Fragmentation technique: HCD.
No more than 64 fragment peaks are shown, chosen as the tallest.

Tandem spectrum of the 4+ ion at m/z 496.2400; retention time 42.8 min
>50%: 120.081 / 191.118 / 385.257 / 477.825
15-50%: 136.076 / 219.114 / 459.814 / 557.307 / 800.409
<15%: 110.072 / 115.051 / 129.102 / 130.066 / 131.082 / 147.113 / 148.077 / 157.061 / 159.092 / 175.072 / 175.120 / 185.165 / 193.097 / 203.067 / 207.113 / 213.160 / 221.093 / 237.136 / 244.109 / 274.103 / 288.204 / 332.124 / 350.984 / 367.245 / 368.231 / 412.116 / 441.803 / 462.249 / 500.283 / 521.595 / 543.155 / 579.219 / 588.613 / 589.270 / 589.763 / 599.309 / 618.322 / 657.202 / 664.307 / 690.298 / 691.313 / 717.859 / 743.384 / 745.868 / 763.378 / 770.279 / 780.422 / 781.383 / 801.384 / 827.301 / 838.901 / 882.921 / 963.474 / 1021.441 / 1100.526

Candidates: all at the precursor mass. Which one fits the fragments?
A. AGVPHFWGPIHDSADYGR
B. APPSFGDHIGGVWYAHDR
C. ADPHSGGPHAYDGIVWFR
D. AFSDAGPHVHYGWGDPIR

The answer is D.

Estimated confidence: secure, 99%
Peaks accounted for: 175.120 = y1, 288.204 = y2, 385.257 = y3, 500.283 = y4, 557.307 = y5, 743.384 = y6, 800.409 = y7, 963.474 = y8, 1100.526 = y9, 745.868 = y13++, 781.383 = y14++, 838.901 = y15++, 588.613 = y16+++, 219.114 = b2, 367.245 = y3-H2O, 368.231 = y3-NH3, 191.118 = a2, 175.072 = internal SD-CO, 193.097 = internal YG-CO, 203.067 = internal SD, 221.093 = internal YG, 237.136 = internal HV, 244.109 = internal GW, 274.103 = internal SDA, 110.072 = imm H, 120.081 = imm F, 136.076 = imm Y, 159.092 = imm W